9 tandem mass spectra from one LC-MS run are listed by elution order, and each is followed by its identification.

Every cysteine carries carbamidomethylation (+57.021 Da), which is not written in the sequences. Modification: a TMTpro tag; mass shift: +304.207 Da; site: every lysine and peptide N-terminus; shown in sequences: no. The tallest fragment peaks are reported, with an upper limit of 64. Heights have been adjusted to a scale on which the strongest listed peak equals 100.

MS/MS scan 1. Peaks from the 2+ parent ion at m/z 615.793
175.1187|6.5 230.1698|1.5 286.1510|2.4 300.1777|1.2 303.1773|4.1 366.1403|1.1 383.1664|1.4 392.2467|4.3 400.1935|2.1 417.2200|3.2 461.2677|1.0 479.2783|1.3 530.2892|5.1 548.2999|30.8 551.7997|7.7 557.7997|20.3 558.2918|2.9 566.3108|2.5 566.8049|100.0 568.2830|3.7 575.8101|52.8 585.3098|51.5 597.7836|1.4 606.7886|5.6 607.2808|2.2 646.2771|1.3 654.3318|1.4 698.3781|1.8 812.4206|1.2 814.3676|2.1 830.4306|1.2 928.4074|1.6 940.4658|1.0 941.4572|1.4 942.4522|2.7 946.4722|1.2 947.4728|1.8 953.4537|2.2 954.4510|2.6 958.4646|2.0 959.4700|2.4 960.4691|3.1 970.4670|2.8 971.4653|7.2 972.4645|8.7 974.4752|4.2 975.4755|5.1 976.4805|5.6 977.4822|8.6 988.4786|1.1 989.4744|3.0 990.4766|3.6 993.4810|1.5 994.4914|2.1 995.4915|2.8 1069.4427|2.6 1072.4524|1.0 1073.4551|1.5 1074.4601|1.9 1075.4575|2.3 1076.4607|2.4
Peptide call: SSS(ph)PANQR
ID confidence: secure
Runners-up: -
Elemental formula: C40[13C]7H81N14[15N]2O20P; Monoisotopic mass: 1229.5726 Da
What each peak is:
* 175.1187 = y1 +R
* 303.1773 = y2 +Q
* 417.2200 = y3 +N
* 585.3098 = y5 +PA
* 392.2467 = b1 +S
* 479.2783 = b2 +S
* 646.2771 = b3 +S(ph)
* 814.3676 = b5 +PA
* 928.4074 = b6 +N
* 286.1510 = y2-NH3
* 400.1935 = y3-NH3
* 568.2830 = y5-NH3
* 654.3318 = y6-H3PO4
* 461.2677 = b2-H2O
* 548.2999 = b3-H3PO4
* 830.4306 = b6-H3PO4
* 566.8049 = prec-H3PO4²⁺
* 606.7886 = prec-H2O²⁺
* 607.2808 = prec-NH3²⁺

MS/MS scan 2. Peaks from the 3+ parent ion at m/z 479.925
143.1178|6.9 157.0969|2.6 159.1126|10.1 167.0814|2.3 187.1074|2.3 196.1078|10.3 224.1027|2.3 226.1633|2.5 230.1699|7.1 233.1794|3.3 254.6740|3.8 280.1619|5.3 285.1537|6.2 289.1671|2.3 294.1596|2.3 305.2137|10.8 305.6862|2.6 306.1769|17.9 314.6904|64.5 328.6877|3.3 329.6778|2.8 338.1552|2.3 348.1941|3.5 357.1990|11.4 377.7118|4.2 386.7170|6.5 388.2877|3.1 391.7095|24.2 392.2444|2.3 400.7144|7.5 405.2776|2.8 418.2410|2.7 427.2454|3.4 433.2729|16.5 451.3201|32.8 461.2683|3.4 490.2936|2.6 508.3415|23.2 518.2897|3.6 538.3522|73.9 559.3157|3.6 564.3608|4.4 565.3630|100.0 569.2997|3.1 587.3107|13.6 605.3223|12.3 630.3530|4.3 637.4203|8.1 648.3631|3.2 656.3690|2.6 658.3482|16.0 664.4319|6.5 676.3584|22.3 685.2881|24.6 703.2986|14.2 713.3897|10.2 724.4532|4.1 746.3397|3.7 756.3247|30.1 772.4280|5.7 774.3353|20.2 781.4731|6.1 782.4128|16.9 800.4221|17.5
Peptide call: SS(ph)GSAVGGK
ID confidence: secure
Runners-up: -
Elemental formula: C45[13C]14H103N12[15N]4O22P; Monoisotopic mass: 1436.7522 Da
What each peak is:
* 451.3201 = y1 +K
* 226.1633 = y1²⁺
* 508.3415 = y2 +G
* 254.6740 = y2²⁺
* 565.3630 = y3 +G
* 664.4319 = y4 +V
* 392.2444 = b1 +S
* 703.2986 = b4 +S(ph)GS
* 774.3353 = b5 +A
* 461.2683 = b2-H3PO4
* 518.2897 = b3-H3PO4
* 605.3223 = b4-H3PO4
* 685.2881 = b4-H2O
* 676.3584 = b5-H3PO4
* 756.3247 = b5-H2O
* 746.3397 = a5
* 285.1537 = internal-AVGG
* 305.2137 = cleaved tag

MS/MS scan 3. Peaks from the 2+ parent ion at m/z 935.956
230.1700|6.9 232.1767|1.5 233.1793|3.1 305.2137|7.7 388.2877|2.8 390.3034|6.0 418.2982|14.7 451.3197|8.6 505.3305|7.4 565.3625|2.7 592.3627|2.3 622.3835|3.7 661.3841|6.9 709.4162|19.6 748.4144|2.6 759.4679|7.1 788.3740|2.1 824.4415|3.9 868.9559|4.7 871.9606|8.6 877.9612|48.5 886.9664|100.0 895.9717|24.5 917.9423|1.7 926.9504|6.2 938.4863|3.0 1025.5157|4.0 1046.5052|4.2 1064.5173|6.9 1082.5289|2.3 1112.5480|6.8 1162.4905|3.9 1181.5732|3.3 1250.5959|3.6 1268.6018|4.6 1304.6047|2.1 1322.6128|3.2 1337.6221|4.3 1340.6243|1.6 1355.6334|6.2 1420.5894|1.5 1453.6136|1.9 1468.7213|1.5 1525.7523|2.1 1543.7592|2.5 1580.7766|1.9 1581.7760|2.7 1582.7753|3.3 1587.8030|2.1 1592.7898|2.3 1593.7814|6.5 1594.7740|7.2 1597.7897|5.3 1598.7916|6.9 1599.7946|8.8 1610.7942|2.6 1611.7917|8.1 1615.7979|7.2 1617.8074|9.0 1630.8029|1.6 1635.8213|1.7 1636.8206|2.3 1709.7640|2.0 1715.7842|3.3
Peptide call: LSSS(ph)SSNDSGNK
ID confidence: probable
Runners-up: -
Elemental formula: C60[13C]14H126N17[15N]4O32P; Monoisotopic mass: 1869.8966 Da
What each peak is:
* 451.3197 = y1 +K
* 565.3625 = y2 +N
* 622.3835 = y3 +G
* 709.4162 = y4 +S
* 824.4415 = y5 +D
* 938.4863 = y6 +N
* 1025.5157 = y7 +S
* 1112.5480 = y8 +S
* 1453.6136 = y11 +SSS(ph)
* 418.2982 = b1 +L
* 505.3305 = b2 +S
* 592.3627 = b3 +S
* 1162.4905 = b8
* 1420.5894 = b11 +SGN
* 1181.5732 = y9-H3PO4
* 1268.6018 = y10-H3PO4
* 1355.6334 = y11-H3PO4
* 661.3841 = b4-H3PO4
* 748.4144 = b5-H3PO4
* 1064.5173 = b8-H3PO4
* 1322.6128 = b11-H3PO4
* 390.3034 = a1
* 886.9664 = prec-H3PO4²⁺
* 926.9504 = prec-H2O²⁺
* 305.2137 = cleaved tag

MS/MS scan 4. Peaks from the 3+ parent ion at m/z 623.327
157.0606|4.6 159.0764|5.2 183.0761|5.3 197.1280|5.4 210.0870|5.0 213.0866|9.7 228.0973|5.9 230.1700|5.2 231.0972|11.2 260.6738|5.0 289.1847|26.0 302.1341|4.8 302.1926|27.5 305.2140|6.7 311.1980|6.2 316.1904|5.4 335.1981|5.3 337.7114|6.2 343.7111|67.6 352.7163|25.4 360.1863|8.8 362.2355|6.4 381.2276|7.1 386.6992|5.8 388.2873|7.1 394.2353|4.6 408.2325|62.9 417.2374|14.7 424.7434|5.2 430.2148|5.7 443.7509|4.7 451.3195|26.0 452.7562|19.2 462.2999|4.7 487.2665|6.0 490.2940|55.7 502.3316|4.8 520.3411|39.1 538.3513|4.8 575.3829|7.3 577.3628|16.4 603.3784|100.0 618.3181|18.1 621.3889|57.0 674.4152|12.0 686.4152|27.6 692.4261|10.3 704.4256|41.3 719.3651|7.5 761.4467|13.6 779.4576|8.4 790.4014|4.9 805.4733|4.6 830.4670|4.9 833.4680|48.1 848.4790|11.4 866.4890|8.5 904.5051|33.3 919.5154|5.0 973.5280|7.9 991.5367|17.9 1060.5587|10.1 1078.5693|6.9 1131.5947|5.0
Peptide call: GQLTEASSATS(ph)K
ID confidence: secure
Runners-up: -
Elemental formula: C63[13C]14H133N16[15N]4O30P; Monoisotopic mass: 1866.9585 Da
What each peak is:
* 451.3195 = y1 +K
* 618.3181 = y2 +S(ph)
* 719.3651 = y3 +T
* 360.1863 = y3²⁺
* 790.4014 = y4 +A
* 362.2355 = b1 +G
* 490.2940 = b2 +Q
* 603.3784 = b3 +L
* 704.4256 = b4 +T
* 833.4680 = b5 +E
* 904.5051 = b6 +A
* 991.5367 = b7 +S
* 1078.5693 = b8 +S
* 520.3411 = y2-H3PO4
* 260.6738 = y2-H3PO4²⁺
* 621.3889 = y3-H3PO4
* 311.1980 = y3-H3PO4²⁺
* 692.4261 = y4-H3PO4
* 386.6992 = y4-H2O²⁺
* 779.4576 = y5-H3PO4
* 430.2148 = y5-H2O²⁺
* 866.4890 = y6-H3PO4
* 686.4152 = b4-H2O
* 973.5280 = b7-H2O
* 1060.5587 = b8-H2O
* 1131.5947 = b9-H2O
* 462.2999 = a2
* 575.3829 = a3
* 805.4733 = a5
* 159.0764 = internal-AS
* 213.0866 = internal-TE-H2O
* 231.0972 = internal-TE
* 302.1341 = internal-TEA
* 305.2140 = cleaved tag

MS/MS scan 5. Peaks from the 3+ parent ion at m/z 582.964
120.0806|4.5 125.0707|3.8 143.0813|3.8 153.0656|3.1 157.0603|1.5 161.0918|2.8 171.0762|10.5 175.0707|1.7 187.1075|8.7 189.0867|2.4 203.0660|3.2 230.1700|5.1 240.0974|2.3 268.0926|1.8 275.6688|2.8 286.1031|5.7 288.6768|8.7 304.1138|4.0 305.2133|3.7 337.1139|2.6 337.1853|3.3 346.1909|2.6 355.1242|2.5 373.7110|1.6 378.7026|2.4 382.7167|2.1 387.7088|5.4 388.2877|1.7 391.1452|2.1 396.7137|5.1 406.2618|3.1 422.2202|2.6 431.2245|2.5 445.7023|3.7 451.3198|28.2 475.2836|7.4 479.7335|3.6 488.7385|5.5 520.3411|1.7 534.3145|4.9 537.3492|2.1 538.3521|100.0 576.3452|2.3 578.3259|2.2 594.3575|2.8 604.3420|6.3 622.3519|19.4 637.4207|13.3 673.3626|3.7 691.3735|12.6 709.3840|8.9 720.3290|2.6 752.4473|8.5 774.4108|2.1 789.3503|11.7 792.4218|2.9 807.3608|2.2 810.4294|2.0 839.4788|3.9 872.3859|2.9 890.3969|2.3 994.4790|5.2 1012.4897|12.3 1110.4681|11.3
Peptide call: TS(ph)FSTSDVSK
ID confidence: secure
Runners-up: -
Elemental formula: C60[13C]14H122N13[15N]4O28P; Monoisotopic mass: 1745.8734 Da
What each peak is:
* 451.3198 = y1 +K
* 538.3521 = y2 +S
* 637.4207 = y3 +V
* 752.4473 = y4 +D
* 839.4788 = y5 +S
* 406.2618 = b1 +T
* 720.3290 = b3 +S(ph)F
* 807.3608 = b4 +S
* 1110.4681 = b7 +TSD
* 520.3411 = y2-H2O
* 475.2836 = b2-H3PO4
* 622.3519 = b3-H3PO4
* 709.3840 = b4-H3PO4
* 789.3503 = b4-H2O
* 810.4294 = b5-H3PO4
* 890.3969 = b5-H2O
* 1012.4897 = b7-H3PO4
* 161.0918 = internal-ST-CO
* 171.0762 = internal-ST-H2O
* 175.0707 = internal-SD-CO
* 187.1075 = internal-VS
* 189.0867 = internal-ST
* 203.0660 = internal-SD
* 286.1031 = internal-TSD-H2O
* 304.1138 = internal-TSD
* 391.1452 = internal-STSD
* 120.0806 = Imm-F
* 305.2133 = cleaved tag

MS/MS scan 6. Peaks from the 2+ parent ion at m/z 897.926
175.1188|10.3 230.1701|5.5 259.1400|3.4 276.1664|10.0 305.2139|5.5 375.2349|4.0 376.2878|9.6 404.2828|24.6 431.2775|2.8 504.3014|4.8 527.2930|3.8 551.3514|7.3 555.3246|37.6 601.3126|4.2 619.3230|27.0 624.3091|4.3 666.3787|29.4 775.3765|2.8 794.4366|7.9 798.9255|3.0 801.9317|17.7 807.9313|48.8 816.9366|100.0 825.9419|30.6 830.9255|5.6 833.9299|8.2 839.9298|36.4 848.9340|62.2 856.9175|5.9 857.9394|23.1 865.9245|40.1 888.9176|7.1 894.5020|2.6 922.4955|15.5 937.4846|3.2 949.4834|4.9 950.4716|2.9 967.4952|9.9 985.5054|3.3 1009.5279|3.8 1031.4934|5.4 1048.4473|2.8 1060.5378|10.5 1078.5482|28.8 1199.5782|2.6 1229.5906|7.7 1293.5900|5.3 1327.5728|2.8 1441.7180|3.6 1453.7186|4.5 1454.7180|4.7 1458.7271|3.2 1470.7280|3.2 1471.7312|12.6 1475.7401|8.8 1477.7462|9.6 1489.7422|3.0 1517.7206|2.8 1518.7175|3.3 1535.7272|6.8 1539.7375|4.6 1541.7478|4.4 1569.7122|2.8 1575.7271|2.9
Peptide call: VFDQQSS(ph)PM(ox)VTR
ID confidence: secure
Runners-up: -
Elemental formula: C67[13C]7H121N18[15N]2O27PS; Monoisotopic mass: 1793.8344 Da
What each peak is:
* 175.1188 = y1 +R
* 276.1664 = y2 +T
* 375.2349 = y3 +V
* 619.3230 = y5 +PM(ox)
* 404.2828 = b1 +V
* 551.3514 = b2 +F
* 666.3787 = b3 +D
* 794.4366 = b4 +Q
* 922.4955 = b5 +Q
* 1009.5279 = b6 +S
* 259.1400 = y2-NH3
* 555.3246 = y5-CH4SO
* 601.3126 = y5-H2O
* 775.3765 = y7-H3PO4
* 1031.4934 = y9-H3PO4
* 1293.5900 = y11-H3PO4
* 1327.5728 = y11-CH4SO
* 1078.5482 = b7-H3PO4
* 376.2878 = a1
* 894.5020 = a5
* 848.9340 = prec-H3PO4²⁺
* 865.9245 = prec-CH4SO²⁺
* 888.9176 = prec-H2O²⁺
* 305.2139 = cleaved tag

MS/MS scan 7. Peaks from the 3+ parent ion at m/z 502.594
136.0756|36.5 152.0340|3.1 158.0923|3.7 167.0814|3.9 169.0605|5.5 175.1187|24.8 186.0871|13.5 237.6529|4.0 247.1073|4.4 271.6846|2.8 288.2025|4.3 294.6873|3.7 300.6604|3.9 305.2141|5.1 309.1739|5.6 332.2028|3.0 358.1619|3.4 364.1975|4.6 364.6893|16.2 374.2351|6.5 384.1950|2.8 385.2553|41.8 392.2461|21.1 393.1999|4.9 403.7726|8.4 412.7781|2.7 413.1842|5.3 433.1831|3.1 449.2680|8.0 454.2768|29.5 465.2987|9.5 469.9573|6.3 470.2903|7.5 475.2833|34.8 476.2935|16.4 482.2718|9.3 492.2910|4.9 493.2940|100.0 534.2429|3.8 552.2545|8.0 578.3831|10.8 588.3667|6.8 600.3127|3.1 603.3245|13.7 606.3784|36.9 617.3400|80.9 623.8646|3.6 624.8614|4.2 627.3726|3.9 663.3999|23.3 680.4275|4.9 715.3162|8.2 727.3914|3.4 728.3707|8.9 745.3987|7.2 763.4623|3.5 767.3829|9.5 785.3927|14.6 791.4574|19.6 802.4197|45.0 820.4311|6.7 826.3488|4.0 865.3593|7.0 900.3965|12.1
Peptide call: STLGQYS(ph)PLR
ID confidence: secure
Runners-up: -
Elemental formula: C57[13C]7H106N15[15N]2O22P; Monoisotopic mass: 1504.7611 Da
What each peak is:
* 175.1187 = y1 +R
* 288.2025 = y2 +L
* 385.2553 = y3 +P
* 552.2545 = y4 +S(ph)
* 715.3162 = y5 +Y
* 358.1619 = y5²⁺
* 900.3965 = y7 +GQ
* 392.2461 = b1 +S
* 493.2940 = b2 +T
* 606.3784 = b3 +L
* 663.3999 = b4 +G
* 791.4574 = b5 +Q
* 158.0923 = y1-NH3
* 454.2768 = y4-H3PO4
* 534.2429 = y4-H2O
* 617.3400 = y5-H3PO4
* 309.1739 = y5-H3PO4²⁺
* 745.3987 = y6-H3PO4
* 826.3488 = y6-NH3
* 413.1842 = y6-H2O²⁺
* 802.4197 = y7-H3PO4
* 475.2833 = b2-H2O
* 588.3667 = b3-H2O
* 465.2987 = a2
* 578.3831 = a3
* 763.4623 = a5
* 186.0871 = internal-GQ
* 136.0756 = Imm-Y
* 305.2141 = cleaved tag

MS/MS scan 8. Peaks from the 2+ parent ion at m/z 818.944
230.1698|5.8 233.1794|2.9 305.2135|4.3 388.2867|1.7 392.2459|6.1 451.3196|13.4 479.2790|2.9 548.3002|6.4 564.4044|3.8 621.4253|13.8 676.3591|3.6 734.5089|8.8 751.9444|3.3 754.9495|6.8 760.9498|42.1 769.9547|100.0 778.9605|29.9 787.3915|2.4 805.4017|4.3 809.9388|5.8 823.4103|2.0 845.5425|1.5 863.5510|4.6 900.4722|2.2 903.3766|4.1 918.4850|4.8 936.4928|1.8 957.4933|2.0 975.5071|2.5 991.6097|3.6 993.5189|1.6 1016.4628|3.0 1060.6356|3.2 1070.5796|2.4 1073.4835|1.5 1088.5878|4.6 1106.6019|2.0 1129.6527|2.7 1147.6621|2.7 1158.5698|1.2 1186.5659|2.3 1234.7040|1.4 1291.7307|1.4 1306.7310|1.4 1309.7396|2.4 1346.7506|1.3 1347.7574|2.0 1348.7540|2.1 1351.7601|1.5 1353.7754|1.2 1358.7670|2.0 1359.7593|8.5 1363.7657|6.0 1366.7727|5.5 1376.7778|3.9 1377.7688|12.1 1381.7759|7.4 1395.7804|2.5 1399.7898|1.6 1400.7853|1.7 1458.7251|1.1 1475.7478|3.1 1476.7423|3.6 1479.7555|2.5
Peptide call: SSS(ph)QELGLK
ID confidence: secure
Runners-up: -
Elemental formula: C55[13C]14H120N13[15N]4O25P; Monoisotopic mass: 1635.8730 Da
What each peak is:
* 451.3196 = y1 +K
* 564.4044 = y2 +L
* 621.4253 = y3 +G
* 734.5089 = y4 +L
* 863.5510 = y5 +E
* 991.6097 = y6 +Q
* 392.2459 = b1 +S
* 479.2790 = b2 +S
* 903.3766 = b5 +S(ph)QE
* 1016.4628 = b6 +L
* 1073.4835 = b7 +G
* 1186.5659 = b8 +L
* 845.5425 = y5-H2O
* 1060.6356 = y7-H3PO4
* 1147.6621 = y8-H3PO4
* 548.3002 = b3-H3PO4
* 676.3591 = b4-H3PO4
* 805.4017 = b5-H3PO4
* 918.4850 = b6-H3PO4
* 975.5071 = b7-H3PO4
* 1088.5878 = b8-H3PO4
* 1158.5698 = a8
* 769.9547 = prec-H3PO4²⁺
* 809.9388 = prec-H2O²⁺
* 305.2135 = cleaved tag

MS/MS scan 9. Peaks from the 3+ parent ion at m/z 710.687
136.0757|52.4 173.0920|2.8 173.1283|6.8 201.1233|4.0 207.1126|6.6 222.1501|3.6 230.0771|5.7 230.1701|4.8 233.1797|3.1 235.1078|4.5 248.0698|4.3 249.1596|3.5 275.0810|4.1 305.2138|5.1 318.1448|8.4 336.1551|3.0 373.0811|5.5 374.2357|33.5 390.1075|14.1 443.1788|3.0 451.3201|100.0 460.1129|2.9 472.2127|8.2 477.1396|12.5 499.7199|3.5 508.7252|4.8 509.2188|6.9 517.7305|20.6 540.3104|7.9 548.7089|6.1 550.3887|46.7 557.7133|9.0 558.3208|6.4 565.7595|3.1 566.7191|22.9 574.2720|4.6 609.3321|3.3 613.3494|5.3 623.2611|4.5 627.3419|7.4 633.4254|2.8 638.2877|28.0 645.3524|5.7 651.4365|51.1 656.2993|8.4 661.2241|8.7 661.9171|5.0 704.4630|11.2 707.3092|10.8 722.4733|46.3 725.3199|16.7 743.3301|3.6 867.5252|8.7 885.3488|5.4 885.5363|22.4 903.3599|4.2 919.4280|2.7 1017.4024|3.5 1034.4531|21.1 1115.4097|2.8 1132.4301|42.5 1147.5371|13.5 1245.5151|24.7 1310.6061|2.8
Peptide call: S(ph)PSSCNDLYATVK
ID confidence: secure
Runners-up: -
Elemental formula: C76[13C]14H147N18[15N]4O32PS; Monoisotopic mass: 2129.0361 Da
What each peak is:
* 451.3201 = y1 +K
* 550.3887 = y2 +V
* 651.4365 = y3 +T
* 722.4733 = y4 +A
* 885.5363 = y5 +Y
* 472.2127 = b1 +S(ph)
* 656.2993 = b3 +PS
* 743.3301 = b4 +S
* 903.3599 = b5 +C
* 1017.4024 = b6 +N
* 1132.4301 = b7 +D
* 1245.5151 = b8 +L
* 633.4254 = y3-H2O
* 704.4630 = y4-H2O
* 867.5252 = y5-H2O
* 558.3208 = b3-H3PO4
* 638.2877 = b3-H2O
* 645.3524 = b4-H3PO4
* 725.3199 = b4-H2O
* 885.3488 = b5-H2O
* 919.4280 = b6-H3PO4
* 1034.4531 = b7-H3PO4
* 1115.4097 = b7-NH3
* 1147.5371 = b8-H3PO4
* 1310.6061 = b9-H3PO4
* 173.0920 = internal-AT
* 173.1283 = internal-TV-CO
* 201.1233 = internal-TV
* 207.1126 = internal-YA-CO
* 230.0771 = internal-ND
* 235.1078 = internal-YA
* 248.0698 = internal-SC
* 275.0810 = internal-CN
* 318.1448 = internal-YAT-H2O
* 336.1551 = internal-YAT
* 390.1075 = internal-CND
* 477.1396 = internal-SCND
* 661.2241 = internal-PSSCND
* 136.0757 = Imm-Y
* 305.2138 = cleaved tag

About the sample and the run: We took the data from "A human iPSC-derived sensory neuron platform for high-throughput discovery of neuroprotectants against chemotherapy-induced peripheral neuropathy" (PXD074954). The sample under study is from Homo sapiens. Experimental condition: run type: fraction series; extract: Fe-NTA phosphopeptide enrichment; fraction: 20. Proteins were subjected to digestion with trypsin. The measurements used Orbitrap Ascend as the mass spectrometer and HCD for fragmentation.